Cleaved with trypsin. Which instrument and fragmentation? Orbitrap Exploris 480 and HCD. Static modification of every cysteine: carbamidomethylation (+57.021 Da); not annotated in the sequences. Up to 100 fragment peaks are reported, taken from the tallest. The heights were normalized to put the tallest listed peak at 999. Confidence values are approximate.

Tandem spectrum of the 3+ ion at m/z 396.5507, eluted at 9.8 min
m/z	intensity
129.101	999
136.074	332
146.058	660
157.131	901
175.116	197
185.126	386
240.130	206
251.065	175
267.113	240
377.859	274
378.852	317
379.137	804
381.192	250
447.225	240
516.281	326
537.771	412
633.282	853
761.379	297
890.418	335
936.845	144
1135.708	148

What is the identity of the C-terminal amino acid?
Arginine, R.

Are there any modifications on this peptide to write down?
None.

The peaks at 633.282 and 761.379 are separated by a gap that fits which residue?
Delta = 128.097; match: lysine (K) (residue mass 128.095).

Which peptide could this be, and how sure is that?
LAIEKGESQGR, probability 99%

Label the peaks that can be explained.
175.116 = y1, 447.225 = y4, 633.282 = y6, 761.379 = y7, 381.192 = y7++, 890.418 = y8, 537.771 = y10++, 185.126 = b2, 157.131 = a2